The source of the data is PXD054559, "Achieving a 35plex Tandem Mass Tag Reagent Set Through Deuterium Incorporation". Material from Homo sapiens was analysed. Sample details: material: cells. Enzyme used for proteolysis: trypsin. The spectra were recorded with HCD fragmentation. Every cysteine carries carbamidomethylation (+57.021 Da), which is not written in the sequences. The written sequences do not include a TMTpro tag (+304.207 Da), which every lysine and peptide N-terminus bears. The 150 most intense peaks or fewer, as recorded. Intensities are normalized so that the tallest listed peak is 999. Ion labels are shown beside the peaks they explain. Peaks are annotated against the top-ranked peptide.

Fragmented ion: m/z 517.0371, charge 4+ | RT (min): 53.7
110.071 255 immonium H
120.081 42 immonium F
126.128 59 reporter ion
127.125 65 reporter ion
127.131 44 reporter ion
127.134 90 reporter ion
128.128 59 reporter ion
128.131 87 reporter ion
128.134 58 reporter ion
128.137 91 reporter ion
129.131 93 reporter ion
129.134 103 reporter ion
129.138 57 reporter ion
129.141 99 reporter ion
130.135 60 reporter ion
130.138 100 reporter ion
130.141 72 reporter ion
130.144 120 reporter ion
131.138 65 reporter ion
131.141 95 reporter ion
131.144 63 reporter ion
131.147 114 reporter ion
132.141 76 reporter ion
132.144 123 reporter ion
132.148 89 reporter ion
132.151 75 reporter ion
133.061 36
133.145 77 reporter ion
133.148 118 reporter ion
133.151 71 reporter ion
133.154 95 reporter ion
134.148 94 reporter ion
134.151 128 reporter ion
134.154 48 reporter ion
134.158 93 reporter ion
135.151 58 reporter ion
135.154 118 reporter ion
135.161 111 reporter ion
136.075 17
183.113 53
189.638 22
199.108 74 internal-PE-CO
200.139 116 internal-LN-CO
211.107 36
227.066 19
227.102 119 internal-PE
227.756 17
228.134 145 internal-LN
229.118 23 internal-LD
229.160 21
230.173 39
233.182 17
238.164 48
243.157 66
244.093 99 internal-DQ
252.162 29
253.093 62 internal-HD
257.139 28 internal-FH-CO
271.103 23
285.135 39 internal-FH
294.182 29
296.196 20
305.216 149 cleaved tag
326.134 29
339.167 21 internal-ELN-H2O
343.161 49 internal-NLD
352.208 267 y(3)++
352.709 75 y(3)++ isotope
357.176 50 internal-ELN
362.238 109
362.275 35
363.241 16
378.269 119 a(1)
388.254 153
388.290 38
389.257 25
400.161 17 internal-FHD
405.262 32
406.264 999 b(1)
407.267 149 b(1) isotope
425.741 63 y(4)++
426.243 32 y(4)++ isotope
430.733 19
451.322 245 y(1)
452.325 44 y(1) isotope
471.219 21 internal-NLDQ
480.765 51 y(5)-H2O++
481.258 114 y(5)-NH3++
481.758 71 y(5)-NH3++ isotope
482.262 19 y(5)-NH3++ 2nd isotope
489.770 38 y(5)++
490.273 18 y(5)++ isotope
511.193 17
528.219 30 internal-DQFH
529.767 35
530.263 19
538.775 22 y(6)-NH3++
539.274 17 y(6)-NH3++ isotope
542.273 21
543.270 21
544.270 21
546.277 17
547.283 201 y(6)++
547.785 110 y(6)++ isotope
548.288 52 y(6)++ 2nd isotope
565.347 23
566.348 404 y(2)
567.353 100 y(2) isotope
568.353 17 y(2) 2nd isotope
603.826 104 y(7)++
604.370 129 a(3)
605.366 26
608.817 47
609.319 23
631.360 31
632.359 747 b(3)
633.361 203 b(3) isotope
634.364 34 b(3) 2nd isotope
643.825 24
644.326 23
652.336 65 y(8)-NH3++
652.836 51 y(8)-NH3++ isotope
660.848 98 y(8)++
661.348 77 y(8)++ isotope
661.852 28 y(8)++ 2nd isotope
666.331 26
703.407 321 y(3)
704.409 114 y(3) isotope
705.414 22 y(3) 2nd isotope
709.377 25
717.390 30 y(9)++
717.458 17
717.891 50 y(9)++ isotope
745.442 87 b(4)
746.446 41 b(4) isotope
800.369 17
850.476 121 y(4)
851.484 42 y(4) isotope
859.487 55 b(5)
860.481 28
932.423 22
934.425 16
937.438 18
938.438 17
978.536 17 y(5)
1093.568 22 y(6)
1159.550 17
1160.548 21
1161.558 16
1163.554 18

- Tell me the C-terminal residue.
  Lysine (K)

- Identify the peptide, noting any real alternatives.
  TPELNLDQFHDK (confidence 99%)

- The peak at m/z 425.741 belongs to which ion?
  You are looking at y(4)++ at m/z 425.741, which corresponds to the last 4 residues (FHDK), charge 2+.

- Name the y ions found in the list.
  y1, y2, y3, y4, y5, y6, y7, y8 and y9.